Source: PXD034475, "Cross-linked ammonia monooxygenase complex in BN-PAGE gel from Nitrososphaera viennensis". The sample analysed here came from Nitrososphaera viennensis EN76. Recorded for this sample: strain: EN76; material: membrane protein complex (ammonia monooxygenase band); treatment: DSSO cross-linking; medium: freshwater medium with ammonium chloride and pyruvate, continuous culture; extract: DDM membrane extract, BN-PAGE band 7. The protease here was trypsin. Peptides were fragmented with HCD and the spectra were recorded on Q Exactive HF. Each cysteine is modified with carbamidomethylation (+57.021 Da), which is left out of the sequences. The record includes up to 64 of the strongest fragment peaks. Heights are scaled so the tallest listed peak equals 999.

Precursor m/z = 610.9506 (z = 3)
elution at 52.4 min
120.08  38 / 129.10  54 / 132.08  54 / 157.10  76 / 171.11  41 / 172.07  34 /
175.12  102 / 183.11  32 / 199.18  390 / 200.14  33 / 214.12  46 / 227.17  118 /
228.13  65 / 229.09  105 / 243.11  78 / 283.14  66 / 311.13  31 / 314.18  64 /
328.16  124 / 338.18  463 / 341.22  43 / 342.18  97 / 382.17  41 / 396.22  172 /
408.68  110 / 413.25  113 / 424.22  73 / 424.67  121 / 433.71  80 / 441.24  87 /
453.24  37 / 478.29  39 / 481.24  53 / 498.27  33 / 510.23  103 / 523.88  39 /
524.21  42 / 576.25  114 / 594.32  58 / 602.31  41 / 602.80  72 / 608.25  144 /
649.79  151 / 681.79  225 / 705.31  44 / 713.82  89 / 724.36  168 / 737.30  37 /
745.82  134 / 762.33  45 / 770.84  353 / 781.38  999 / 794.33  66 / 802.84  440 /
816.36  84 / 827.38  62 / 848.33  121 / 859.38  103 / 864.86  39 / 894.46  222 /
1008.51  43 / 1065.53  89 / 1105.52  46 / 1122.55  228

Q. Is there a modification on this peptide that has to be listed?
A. Yes. Modification list: oxidation on M7.

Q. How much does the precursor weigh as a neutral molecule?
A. 1829.830 Da, where the mass equals 3 times (m/z − 1.00728).

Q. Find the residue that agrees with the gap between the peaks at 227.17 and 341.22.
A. The difference is 114.05, which corresponds to asparagine (N), residue mass 114.04.

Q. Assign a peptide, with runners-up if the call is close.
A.
* LLNQFSM[Oxidation]DESGDRFR	near certain, 99%

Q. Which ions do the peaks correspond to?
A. 175.12 y1 | 478.29 y3 | 433.71 y7++ | 608.25 y10++ | 681.79 y11++ | 745.82 y12++ | 802.84 y13++ | 859.38 y14++ | 227.17 b2 | 341.22 b3 | 576.25 y10-CH4SO++ | 649.79 y11-CH4SO++ | 713.82 y12-CH4SO++ | 770.84 y13-CH4SO++ | 794.33 y13-NH3++ | 827.38 y14-CH4SO++ | 199.18 a2 | 120.08 F immonium

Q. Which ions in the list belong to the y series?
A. y1, y3, y7, y10, y11, y12, y13 and y14.

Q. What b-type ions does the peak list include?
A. b2 and b3.

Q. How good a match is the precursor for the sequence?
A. The m/z calculates to 610.9528, so the error is -3.6 ppm.